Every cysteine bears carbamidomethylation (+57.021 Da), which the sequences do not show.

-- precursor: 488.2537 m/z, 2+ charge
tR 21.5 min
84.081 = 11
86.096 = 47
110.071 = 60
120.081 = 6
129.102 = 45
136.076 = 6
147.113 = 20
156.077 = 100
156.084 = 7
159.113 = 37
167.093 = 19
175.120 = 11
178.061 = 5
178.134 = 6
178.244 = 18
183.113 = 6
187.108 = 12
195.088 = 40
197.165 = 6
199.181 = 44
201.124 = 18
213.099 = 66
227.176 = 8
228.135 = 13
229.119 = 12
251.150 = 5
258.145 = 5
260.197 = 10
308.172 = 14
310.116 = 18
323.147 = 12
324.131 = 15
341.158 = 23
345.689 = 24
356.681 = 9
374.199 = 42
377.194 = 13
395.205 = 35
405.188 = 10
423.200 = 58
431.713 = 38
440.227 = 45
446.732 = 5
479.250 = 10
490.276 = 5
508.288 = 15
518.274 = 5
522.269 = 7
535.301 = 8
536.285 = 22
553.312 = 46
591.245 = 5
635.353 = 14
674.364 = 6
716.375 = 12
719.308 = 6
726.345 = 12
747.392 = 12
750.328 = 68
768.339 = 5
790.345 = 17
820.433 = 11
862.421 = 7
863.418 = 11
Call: LDGHIVQGH [high]
Modified residues: none
Elemental formula: C42H66N14O13
Theoretical neutral mass: 974.4934 Da
Error: -0.5 ppm
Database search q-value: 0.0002
Stretches of unproven order: none
Matched peaks:
84.081 = 11 [unassigned]
86.096 = 47 [imm L/I]
110.071 = 60 [imm H]
120.081 = 6 [unassigned]
129.102 = 45 [unassigned]
136.076 = 6 [unassigned]
147.113 = 20 [unassigned]
156.077 = 100 [y1+]
156.084 = 7 [unassigned]
159.113 = 37 [unassigned]
167.093 = 19 [unassigned]
175.120 = 11 [unassigned]
178.061 = 5 [unassigned]
178.134 = 6 [unassigned]
178.244 = 18 [unassigned]
183.113 = 6 [unassigned]
187.108 = 12 [unassigned]
195.088 = 40 [y2-H2O+]
197.165 = 6 [unassigned]
199.181 = 44 [unassigned]
201.124 = 18 [a2+]
213.099 = 66 [y2+]
227.176 = 8 [unassigned]
228.135 = 13 [internal-VQ]
229.119 = 12 [b2+]
251.150 = 5 [internal-HI]
258.145 = 5 [a3+]
260.197 = 10 [unassigned]
308.172 = 14 [internal-GHI]
310.116 = 18 [internal-DGH]
323.147 = 12 [y3-H2O+]
324.131 = 15 [y3-NH3+]
341.158 = 23 [y3+]
345.689 = 24 [y6++]
356.681 = 9 [unassigned]
374.199 = 42 [y7++]
377.194 = 13 [unassigned]
395.205 = 35 [a4+]
405.188 = 10 [b4-H2O+]
423.200 = 58 [b4+]
431.713 = 38 [y8++]
440.227 = 45 [y4+]
446.732 = 5 [unassigned]
479.250 = 10 [prec-H2O++]
490.276 = 5 [unassigned]
508.288 = 15 [a5+]
518.274 = 5 [b5-H2O+]
522.269 = 7 [unassigned]
535.301 = 8 [unassigned]
536.285 = 22 [b5+]
553.312 = 46 [y5+]
591.245 = 5 [unassigned]
635.353 = 14 [b6+]
674.364 = 6 [unassigned]
716.375 = 12 [unassigned]
719.308 = 6 [unassigned]
726.345 = 12 [unassigned]
747.392 = 12 [y7+]
750.328 = 68 [unassigned]
768.339 = 5 [unassigned]
790.345 = 17 [unassigned]
820.433 = 11 [b8+]
862.421 = 7 [y8+]
863.418 = 11 [unassigned]

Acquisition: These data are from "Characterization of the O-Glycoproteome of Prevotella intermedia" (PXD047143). The origin of the sample is Prevotella intermedia ATCC 25611 = DSM 20706. Recorded for this sample: strain: ATCC 25611. Protease for the digest: trypsin. Tandem mass spectra were obtained on Orbitrap Fusion Lumos by means of HCD fragmentation.